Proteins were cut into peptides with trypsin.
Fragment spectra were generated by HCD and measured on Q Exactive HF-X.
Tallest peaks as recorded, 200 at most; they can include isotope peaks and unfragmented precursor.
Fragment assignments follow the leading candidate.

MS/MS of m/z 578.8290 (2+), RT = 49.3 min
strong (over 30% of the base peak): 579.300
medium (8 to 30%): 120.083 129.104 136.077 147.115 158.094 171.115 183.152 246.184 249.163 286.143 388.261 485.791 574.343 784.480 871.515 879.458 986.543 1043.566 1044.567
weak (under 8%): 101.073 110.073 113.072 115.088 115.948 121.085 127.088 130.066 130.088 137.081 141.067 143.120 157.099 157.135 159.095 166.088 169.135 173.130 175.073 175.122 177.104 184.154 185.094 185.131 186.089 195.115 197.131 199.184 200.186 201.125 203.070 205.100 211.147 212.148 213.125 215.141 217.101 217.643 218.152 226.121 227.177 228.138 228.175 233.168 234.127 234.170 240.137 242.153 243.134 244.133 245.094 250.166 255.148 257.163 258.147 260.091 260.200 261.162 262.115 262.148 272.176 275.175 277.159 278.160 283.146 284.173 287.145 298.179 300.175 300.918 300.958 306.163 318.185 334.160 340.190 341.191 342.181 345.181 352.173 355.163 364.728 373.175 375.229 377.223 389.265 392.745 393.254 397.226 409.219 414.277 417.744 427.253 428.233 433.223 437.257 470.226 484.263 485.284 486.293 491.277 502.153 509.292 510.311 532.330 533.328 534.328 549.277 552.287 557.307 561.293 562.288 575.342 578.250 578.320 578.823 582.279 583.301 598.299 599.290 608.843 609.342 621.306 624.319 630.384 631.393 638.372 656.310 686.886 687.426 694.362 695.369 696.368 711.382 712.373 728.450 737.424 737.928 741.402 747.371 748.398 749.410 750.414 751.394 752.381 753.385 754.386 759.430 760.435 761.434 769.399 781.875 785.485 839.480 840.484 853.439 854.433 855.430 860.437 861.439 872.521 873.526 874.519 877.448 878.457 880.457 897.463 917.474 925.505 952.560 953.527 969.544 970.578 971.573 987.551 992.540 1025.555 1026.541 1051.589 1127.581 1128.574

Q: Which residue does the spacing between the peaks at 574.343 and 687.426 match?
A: The residue mass of leucine or isoleucine (L/I) is 113.084, which matches the gap of 113.083.

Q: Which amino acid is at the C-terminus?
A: Residue: lysine (K).

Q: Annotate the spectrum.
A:
101.073 imm. Q
129.104 y1-H2O
130.088 y1-NH3
143.120 a2
147.115 y1
159.095 imm. W
171.115 b2
257.163 y2-H2O
258.147 a3
260.091 int. GDS
275.175 y2
286.143 b3
287.145 b3 iso1
298.179 int. SPL
345.181 a4
355.163 b4-H2O
373.175 b4
388.261 y3
389.265 y3 iso1
392.745 y6++
397.226 int. PLW
427.253 y7-H2O++
428.233 int. WLQ
470.226 b5
484.263 int. SPLW
510.311 int. PLWL
574.343 y4
575.342 y4 iso1
638.372 int. PLWLQ
687.426 y5
741.402 a7
751.394 b7-H2O
769.399 b7
784.480 y6
785.485 y6 iso1
871.515 y7
872.521 y7 iso1
986.543 y8
987.551 y8 iso1
992.540 b9-H2O
1025.555 y9-H2O
1026.541 y9-NH3
1043.566 y9
1044.567 y9 iso1

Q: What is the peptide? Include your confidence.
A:
* IGDSPLWLQK | 99%